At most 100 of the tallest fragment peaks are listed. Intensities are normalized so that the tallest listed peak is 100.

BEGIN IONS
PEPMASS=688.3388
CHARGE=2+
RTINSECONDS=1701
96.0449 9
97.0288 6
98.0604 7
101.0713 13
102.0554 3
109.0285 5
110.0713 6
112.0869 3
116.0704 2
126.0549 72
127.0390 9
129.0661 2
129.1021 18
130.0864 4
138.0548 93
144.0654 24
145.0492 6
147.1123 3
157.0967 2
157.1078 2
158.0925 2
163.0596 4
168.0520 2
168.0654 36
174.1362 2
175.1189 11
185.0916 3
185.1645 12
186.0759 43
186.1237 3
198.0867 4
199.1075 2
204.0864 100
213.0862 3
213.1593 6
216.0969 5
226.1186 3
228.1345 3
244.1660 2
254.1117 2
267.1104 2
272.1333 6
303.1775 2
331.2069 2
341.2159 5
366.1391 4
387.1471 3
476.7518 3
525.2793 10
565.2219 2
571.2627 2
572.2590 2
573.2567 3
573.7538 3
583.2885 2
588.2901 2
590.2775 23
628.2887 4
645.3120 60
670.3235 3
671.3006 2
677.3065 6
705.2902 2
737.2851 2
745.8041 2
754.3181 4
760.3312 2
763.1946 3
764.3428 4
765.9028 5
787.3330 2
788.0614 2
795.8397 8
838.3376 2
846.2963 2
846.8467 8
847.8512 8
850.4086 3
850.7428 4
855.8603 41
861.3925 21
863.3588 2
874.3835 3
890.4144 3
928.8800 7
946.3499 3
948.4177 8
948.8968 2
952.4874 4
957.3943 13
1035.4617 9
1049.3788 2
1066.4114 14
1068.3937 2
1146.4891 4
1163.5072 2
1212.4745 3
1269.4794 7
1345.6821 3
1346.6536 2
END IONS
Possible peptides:
#1 IVQSSPSSPSSDGK, 90%
Elemental formula: C56H94N16O24 | Theoretical neutral mass: 1374.6627 Da | Mass error: +0.3 ppm | Observed mass: 1374.663 Da | Order not shown by the fragments: I1-V2, P9-G13
Interpreted peaks:
* 101.07 = immonium Q
* 129.10 = y1-H2O
* 130.09 = y1-NH3
* 147.11 = y1
* 185.16 = a2
* 186.12 = y2-H2O
* 213.16 = b2
* 341.22 = b3
* 572.26 = y6-H2O
* 573.26 = y6-NH3
* 573.75 = y12-NH3++
* 590.28 = y6
* 677.31 = y7
* 764.34 = y8
* 861.39 = y9
* 948.42 = y10
* 952.49 = b10-H2O
* 1035.46 = y11
* 1146.49 = y12-NH3
* 1163.51 = y12

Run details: The biological source of the sample is Ovis aries. Experimental condition: strain: hair sheep. Cleavage enzyme: trypsin. The peptides were measured on Q Exactive Plus.